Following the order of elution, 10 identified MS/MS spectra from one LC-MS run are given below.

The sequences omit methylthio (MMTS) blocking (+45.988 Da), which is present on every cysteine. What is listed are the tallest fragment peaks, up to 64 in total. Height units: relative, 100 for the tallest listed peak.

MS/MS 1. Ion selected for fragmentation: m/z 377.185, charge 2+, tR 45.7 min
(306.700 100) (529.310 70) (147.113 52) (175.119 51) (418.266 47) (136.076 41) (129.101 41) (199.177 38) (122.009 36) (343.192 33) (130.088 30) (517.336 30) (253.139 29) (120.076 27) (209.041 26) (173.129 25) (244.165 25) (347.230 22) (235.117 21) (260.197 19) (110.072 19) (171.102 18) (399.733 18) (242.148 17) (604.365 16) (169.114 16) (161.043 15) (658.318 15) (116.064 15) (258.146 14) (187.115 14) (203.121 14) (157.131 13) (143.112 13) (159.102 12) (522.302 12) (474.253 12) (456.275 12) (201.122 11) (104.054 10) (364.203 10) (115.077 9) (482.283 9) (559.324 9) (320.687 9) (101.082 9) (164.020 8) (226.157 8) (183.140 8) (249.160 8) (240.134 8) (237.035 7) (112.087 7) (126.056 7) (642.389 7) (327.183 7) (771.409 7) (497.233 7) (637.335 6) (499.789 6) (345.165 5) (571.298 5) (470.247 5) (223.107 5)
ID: CSVASIK
Match confidence: confident, 99%
Next best: none in contention
Backbone bonds with an ion: 6 of 6
Precursor neutral mass: 752.355 Da
Annotated peaks:
122.009	a1
129.101	y1-H2O
130.088	y1-NH3
147.113	y1
201.122	y4-NH3++
209.041	a2
237.035	b2
240.134	SVA-H2O internal
258.146	SVA internal
260.197	y2
347.230	y3
418.266	y4
517.336	y5
604.365	y6

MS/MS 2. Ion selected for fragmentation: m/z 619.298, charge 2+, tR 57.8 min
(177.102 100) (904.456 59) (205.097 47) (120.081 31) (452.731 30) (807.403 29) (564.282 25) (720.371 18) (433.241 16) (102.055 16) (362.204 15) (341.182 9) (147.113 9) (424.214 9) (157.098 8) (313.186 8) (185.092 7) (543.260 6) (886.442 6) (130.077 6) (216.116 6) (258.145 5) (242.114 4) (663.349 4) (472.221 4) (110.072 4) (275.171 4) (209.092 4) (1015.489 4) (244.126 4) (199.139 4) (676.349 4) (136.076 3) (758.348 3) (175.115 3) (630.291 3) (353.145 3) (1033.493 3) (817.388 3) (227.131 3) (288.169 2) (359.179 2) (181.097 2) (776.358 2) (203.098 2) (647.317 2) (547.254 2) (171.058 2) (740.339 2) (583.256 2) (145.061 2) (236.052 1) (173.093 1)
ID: GFEPSGVMASQK
Match confidence: confident, 99%
Next best: none in contention
Backbone bonds with an ion: 10 of 11
Protein's organism: Gallus gallus
Precursor neutral mass: 1236.581 Da
Annotated peaks:
102.055	Imm-E
120.081	Imm-F
145.061	SG internal
147.113	y1
157.098	GV internal
177.102	a2
185.092	PS internal
205.097	b2
242.114	PSG internal
258.145	y2-NH3
275.171	y2
341.182	PSGV internal
362.204	y3
433.241	y4
452.731	y9++
472.221	PSGVM internal
543.260	PSGVMA internal
547.254	y5-NH3
564.282	y5
663.349	y6
720.371	y7
807.403	y8
886.442	y9-H2O
904.456	y9
1015.489	y10-H2O
1033.493	y10

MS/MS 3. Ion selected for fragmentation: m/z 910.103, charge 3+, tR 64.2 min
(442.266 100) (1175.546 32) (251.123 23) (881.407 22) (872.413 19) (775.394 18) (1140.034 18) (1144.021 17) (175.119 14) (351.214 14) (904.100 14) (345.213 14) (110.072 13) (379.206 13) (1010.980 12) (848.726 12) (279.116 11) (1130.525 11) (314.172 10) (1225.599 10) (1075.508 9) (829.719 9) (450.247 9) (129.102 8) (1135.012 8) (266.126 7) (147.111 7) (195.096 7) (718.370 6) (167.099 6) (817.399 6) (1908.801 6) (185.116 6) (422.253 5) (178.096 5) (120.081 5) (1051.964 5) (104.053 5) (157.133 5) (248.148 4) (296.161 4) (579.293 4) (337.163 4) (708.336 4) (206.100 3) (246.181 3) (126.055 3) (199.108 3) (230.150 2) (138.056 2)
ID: IAGHAEEYGAETLERM(+15.99)FTTYPPTK
Match confidence: probable, 90%
Next best: none in contention
Backbone bonds with an ion: 10 of 23
Precursor neutral mass: 2727.287 Da
Annotated peaks:
104.053	Imm-M
110.072	Imm-H
120.081	Imm-F
129.102	y1-H2O
147.111	y1
157.133	a2
199.108	PT internal
230.150	y2-H2O
266.126	AGH internal
296.161	PPT internal
337.163	AGHA internal
345.213	y3
351.214	a4
379.206	b4
422.253	a5
442.266	y4
450.247	b5
579.293	b6
708.336	b7
829.719	y21+++
848.726	y22+++
872.413	y23+++
904.100	parent-H2O+++
1010.980	y17++
1075.508	y18++
1135.012	b20-H2O++
1140.034	y19++
1144.021	b20++
1175.546	y20++

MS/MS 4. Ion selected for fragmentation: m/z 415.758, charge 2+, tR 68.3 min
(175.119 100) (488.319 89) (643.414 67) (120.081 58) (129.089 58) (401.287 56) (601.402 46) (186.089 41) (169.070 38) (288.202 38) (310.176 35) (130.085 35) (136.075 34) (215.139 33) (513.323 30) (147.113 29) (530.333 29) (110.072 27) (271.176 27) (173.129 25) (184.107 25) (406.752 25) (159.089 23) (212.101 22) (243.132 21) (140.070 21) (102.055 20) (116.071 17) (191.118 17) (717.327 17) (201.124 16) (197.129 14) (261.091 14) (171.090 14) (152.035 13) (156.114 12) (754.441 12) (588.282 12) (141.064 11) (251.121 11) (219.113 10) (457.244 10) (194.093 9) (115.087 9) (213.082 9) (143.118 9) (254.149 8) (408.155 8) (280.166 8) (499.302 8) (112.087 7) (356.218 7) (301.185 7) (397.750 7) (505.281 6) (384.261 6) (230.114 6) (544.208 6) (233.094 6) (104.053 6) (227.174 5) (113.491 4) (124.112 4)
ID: QTLSLLR
Match confidence: confident, 98%
Next best: none in contention
Backbone bonds with an ion: 5 of 6
Precursor neutral mass: 829.501 Da
Annotated peaks:
112.087	Imm-R-NH3
175.119	y1
212.101	b2-H2O
230.114	b2
271.176	y2-NH3
288.202	y2
384.261	y3-NH3
401.287	y3
406.752	parent-H2O++
488.319	y4
601.402	y5

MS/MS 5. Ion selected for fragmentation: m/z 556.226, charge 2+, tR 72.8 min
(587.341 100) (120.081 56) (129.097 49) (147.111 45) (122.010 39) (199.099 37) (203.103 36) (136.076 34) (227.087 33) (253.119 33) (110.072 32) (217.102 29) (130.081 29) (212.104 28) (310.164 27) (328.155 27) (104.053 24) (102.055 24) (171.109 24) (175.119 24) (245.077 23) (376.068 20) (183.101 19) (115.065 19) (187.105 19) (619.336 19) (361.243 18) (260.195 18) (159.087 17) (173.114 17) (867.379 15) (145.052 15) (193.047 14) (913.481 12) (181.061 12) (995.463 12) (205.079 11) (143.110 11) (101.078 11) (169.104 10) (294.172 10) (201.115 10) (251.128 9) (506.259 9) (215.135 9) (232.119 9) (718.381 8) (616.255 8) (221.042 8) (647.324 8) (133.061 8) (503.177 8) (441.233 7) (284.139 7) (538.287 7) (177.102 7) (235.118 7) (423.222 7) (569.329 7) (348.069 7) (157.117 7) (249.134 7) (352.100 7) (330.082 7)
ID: EDCMPETLK
Match confidence: confident, 99%
Next best: none in contention
Backbone bonds with an ion: 6 of 8
Protein's organism: Gallus gallus
Precursor neutral mass: 1110.437 Da
Annotated peaks:
102.055	a1
104.053	Imm-M
147.111	y1
245.077	b2
260.195	y2
294.172	y5++
361.243	y3
376.068	b3-H2O
441.233	PETL internal
569.329	y5-H2O
587.341	y5
718.381	y6
867.379	y7

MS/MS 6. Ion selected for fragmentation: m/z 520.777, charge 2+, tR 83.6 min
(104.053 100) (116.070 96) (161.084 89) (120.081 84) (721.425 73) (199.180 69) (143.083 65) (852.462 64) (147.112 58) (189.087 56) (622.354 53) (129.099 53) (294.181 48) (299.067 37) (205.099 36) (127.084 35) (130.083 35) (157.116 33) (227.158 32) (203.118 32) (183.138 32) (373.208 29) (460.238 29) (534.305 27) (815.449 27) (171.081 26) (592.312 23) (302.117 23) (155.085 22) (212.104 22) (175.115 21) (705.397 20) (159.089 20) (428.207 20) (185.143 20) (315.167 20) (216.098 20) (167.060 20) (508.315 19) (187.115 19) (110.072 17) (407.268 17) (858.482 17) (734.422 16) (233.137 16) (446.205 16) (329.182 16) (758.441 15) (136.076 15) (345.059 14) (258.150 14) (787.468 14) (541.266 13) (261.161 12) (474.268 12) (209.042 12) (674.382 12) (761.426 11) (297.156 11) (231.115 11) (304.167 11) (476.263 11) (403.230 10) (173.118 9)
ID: STMVNTLFK
Match confidence: confident, 99%
Next best: none in contention
Backbone bonds with an ion: 7 of 8
Protein's organism: Gallus gallus
Precursor neutral mass: 1039.539 Da
Annotated peaks:
104.053	Imm-M
120.081	Imm-F
147.112	y1
189.087	b2
294.181	y2
297.156	VNT-H2O internal
302.117	b3-H2O
315.167	VNT internal
329.182	NTL internal
407.268	y3
446.205	TMVN internal
508.315	y4
622.354	y5
721.425	y6
852.462	y7

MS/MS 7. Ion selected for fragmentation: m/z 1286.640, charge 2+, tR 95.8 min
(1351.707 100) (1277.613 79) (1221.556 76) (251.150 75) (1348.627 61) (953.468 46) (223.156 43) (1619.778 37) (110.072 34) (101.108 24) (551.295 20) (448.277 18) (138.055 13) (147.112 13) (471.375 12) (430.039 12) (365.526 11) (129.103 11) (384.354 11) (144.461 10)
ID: HLTQASSIDMHPDFQTTTLSTLK
Match confidence: probable, 90%
Next best: none in contention
Backbone bonds with an ion: 6 of 22
Protein's organism: Gallus gallus
Precursor neutral mass: 2571.265 Da
Annotated peaks:
101.108	Imm-K
110.072	Imm-H
129.103	y1-H2O
147.112	y1
223.156	a2
251.150	b2
448.277	y4
551.295	b5
953.468	b9
1221.556	b11
1277.613	parent-H2O++
1351.707	y12
1619.778	y14

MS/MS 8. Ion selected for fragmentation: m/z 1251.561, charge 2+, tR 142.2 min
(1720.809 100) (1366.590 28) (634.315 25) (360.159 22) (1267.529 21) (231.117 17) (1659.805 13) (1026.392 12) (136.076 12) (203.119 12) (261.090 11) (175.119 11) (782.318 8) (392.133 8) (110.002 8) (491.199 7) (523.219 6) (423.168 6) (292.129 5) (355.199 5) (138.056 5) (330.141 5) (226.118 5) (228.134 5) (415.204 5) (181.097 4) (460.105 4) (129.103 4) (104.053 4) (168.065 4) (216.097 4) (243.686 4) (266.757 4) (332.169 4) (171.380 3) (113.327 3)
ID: VMEMYQPSAVVLQCGADSLSGDR
Match confidence: probable, 90%
Next best: none in contention
Backbone bonds with an ion: 9 of 22
Protein's organism: Gallus gallus
Precursor neutral mass: 2501.107 Da
Annotated peaks:
104.053	Imm-M
136.076	Imm-Y
175.119	y1
203.119	a2
226.118	QP internal
231.117	b2
261.090	ME internal
292.129	YQ internal
330.141	y3-NH3
332.169	a3
355.199	PSAV internal
360.159	b3
392.133	MEM internal
423.168	MYQ internal
491.199	b4
634.315	y6
782.318	b6
1026.392	y10
1267.529	y12
1366.590	y13
1720.809	y17

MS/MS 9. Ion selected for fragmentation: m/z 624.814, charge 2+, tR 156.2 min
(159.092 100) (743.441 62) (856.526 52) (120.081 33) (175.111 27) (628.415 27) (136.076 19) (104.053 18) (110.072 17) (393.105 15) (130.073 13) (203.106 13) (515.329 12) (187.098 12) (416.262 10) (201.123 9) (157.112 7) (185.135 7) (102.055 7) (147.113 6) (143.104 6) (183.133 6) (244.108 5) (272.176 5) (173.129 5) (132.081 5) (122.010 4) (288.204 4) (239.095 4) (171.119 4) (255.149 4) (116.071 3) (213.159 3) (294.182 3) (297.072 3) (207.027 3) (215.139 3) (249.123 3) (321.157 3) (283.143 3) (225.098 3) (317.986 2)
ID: CGWLDLVQLR
Match confidence: confident, 99%
Next best: none in contention
Backbone bonds with an ion: 7 of 9
Protein's organism: Gallus gallus
Precursor neutral mass: 1247.613 Da
Annotated peaks:
122.010	a1
159.092	Imm-W
207.027	b2
213.159	LV internal
244.108	GW internal
288.204	y2
393.105	b3
416.262	y3
515.329	y4
628.415	y5
743.441	y6
856.526	y7

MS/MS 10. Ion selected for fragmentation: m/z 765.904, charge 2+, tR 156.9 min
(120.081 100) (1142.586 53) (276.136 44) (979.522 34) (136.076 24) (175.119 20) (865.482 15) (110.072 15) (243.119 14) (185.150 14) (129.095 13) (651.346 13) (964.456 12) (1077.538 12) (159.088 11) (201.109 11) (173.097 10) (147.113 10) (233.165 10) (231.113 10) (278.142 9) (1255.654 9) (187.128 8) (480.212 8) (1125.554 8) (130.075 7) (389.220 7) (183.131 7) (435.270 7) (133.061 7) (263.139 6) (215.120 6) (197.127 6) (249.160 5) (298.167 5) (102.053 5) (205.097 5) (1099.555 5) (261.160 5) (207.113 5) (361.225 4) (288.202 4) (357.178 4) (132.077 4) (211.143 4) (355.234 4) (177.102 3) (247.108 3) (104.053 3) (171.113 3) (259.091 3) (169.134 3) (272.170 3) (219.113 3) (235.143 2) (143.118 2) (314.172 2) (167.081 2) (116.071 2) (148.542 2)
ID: GAFLYNTLTDFIR
Match confidence: confident, 99%
Next best: none in contention
Backbone bonds with an ion: 8 of 12
Protein's organism: Gallus gallus
Precursor neutral mass: 1529.793 Da
Annotated peaks:
120.081	Imm-F
136.076	Imm-Y
175.119	y1
219.113	AF internal
233.165	FL-CO internal
261.160	FL internal
276.136	b3
288.202	y2
361.225	a4
389.220	b4
435.270	y3
651.346	y5
865.482	y7
979.522	y8
1125.554	y9-NH3
1142.586	y9
1255.654	y10

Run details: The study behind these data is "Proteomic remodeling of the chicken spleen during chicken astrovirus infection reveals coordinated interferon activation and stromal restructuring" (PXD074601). Sample origin: Gallus gallus. Sample conditions: strain: specific-pathogen-free White Leghorn; material: spleen; time: 4 days post-infection. Digested with trypsin. For these measurements the instrument was Q Exactive.